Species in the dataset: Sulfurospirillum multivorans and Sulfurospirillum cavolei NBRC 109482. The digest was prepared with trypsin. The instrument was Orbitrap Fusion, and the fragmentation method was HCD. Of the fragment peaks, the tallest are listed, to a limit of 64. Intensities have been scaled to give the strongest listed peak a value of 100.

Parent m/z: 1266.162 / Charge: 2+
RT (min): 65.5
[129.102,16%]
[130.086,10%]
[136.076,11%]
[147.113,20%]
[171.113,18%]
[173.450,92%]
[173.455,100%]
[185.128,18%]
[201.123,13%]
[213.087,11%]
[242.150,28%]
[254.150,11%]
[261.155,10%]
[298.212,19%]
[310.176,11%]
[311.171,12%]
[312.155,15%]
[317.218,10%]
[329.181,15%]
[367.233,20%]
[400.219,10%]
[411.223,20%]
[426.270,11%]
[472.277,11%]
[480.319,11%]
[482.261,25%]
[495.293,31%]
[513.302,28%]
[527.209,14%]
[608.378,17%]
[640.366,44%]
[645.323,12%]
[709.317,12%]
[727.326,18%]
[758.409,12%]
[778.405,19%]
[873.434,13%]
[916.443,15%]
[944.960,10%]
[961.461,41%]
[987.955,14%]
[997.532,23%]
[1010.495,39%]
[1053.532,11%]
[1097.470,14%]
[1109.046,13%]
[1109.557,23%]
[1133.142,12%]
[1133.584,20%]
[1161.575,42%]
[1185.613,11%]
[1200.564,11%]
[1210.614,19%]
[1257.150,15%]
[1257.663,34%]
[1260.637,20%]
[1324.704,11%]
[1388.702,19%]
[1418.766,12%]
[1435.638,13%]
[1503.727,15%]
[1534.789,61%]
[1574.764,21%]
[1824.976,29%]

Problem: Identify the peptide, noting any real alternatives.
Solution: ALIQSIQNEPNITVHDLYATYK (confidence 0.99)

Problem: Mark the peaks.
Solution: 129.102: y1-H2O | 130.086: y1-NH3 | 136.076: imm(Y) | 147.113: y1 | 185.128: b2 | 298.212: b3 | 310.176: y2 | 311.171: int(IQS-H2O) | 329.181: int(IQS) | 411.223: y3 | 426.270: b4 | 482.261: y4 | 495.293: b5-H2O | 513.302: b5 | 608.378: b6-H2O | 645.323: y5 | 758.409: y6 | 873.434: y7 | 944.960: y16-NH3²⁺ | 997.532: b9 | 1010.495: y8 | 1053.532: y18²⁺ | 1109.046: y19-NH3²⁺ | 1109.557: y9 | 1210.614: y10 | 1257.150: precursor-H2O²⁺ | 1534.789: y13
Likely also present: VDENSVTVLADGAVSIGGANESEVAK/2 at m/z 1266.13, with 317.218: y3 | 961.461: y10 | 1161.575: y12 | 1260.637: y13 | 1388.702: y15 | 1503.727: y16 | 1574.764: y17